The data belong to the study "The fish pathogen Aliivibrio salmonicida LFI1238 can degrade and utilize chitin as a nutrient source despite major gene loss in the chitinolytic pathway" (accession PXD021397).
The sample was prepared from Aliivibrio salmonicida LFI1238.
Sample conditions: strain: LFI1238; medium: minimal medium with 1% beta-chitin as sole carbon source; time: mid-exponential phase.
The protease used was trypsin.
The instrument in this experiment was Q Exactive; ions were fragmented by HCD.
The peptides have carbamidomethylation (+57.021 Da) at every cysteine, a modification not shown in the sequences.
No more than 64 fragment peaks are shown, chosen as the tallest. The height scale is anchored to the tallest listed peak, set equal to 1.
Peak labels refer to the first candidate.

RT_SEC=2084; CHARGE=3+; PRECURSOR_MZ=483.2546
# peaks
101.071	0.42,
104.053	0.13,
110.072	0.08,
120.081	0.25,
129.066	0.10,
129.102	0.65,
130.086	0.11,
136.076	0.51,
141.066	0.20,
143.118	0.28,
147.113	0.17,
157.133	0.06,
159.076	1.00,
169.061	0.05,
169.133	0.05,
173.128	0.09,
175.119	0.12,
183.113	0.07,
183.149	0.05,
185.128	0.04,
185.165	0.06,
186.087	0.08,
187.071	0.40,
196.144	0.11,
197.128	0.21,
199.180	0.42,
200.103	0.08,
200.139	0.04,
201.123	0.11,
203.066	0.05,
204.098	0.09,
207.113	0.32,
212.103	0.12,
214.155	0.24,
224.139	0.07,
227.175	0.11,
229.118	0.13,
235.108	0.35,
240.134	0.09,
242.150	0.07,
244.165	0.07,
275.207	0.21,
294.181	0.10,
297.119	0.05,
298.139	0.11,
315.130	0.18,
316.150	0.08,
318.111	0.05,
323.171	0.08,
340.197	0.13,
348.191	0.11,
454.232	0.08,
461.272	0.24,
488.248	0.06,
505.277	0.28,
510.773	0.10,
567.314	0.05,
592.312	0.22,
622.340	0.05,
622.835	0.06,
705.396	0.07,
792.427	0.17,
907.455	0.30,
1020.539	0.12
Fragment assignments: 147.113 is y1, 275.207 is y2, 461.272 is y4, 592.312 is y5, 705.396 is y6, 792.427 is y7, 907.455 is y8, 454.232 is y8++, 1020.539 is y9, 510.773 is y9++, 567.314 is y10++, 187.071 is b2, 315.130 is b3, 129.102 is y1-H2O, 130.086 is y1-NH3, 622.340 is y11-H2O++, 622.835 is y11-NH3++, 169.061 is b2-H2O, 297.119 is b3-H2O, 159.076 is a2, 298.139 is internal-IDS-H2O, 316.150 is internal-IDS, 318.111 is internal-MGE, 101.071 is Imm-Q, 104.053 is Imm-M
Matches:
* DAQIIDSLMGEKK: 99%
Modified residues: none; Formula: C61H106N16O22S; Mass error: +2.2 ppm; Matched intensity: 48%; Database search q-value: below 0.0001; Measured neutral mass: 1446.742 Da